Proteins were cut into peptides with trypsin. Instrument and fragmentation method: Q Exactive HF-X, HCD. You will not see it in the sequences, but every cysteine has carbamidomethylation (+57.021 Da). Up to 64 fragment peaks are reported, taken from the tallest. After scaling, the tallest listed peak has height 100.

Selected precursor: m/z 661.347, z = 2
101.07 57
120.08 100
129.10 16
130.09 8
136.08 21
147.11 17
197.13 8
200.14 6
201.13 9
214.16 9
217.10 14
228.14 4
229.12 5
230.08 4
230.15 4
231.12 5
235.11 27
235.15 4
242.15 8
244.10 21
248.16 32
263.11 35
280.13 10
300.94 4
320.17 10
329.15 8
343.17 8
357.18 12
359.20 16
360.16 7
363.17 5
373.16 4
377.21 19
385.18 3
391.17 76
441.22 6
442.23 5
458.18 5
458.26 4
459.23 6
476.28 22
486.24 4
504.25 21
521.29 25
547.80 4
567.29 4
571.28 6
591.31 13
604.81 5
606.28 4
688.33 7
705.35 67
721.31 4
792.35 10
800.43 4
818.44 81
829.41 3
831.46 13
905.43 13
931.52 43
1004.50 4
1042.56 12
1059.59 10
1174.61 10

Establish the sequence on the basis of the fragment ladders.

A precursor at m/z 661.347 with charge 2+ means a neutral mass of 1320.679 Da.

Take water plus a proton (19.018) as the start and read the y series from the C-terminus:
y1 147.11: +128.09 = K
y2 248.16: +101.05 = T
y3 377.21: +129.05 = E
y4 476.28: +99.07 = V
y5 591.31: +115.03 = D
y6 705.35: +114.04 = N
y7 818.44: +113.09 = L/I
y8 931.52: +113.08 = L/I
y9 1059.59: +128.07 = Q
y10 1174.61: +115.02 = D
How far from the last y ion to MH+? 147.08 = F

b series (read from the N-terminus; start 1.007, a proton):
b2 263.11: +262.10 = a gap consistent with D + F
b3 391.17: +128.06 = Q
b4 504.25: +113.08 = L/I

Match = FDQLINDVETK, mass (calc.) = 1320.656 Da. The steps do not tell L from I, so the letters chosen there are not shown by the ladders.

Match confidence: 0.99
Identified fragments: Imm-Q = 101.07; Imm-F = 120.08; y1-H2O = 129.10; y1-NH3 = 130.09; y1 = 147.11; internal IN-CO = 200.14; internal VE-CO = 201.13; internal QL-CO = 214.16; internal IN = 228.14; internal VE = 229.12; internal ND = 230.08; y2-H2O = 230.15; a2 = 235.11; internal QL = 242.15; internal DQ = 244.10; y2 = 248.16; b2 = 263.11; internal NDV = 329.15; internal IND = 343.17; internal DQL = 357.18; y3-H2O = 359.20; a3 = 363.17; b3-H2O = 373.16; y3 = 377.21; b3 = 391.17; y4-H2O = 458.26; y4 = 476.28; b4-H2O = 486.24; b4 = 504.25; y9-H2O 2+ = 521.29; y5 = 591.31; y6-NH3 = 688.33; y6 = 705.35; y7-H2O = 800.43; y7 = 818.44; y8 = 931.52; y9-NH3 = 1042.56; y9 = 1059.59; y10 = 1174.61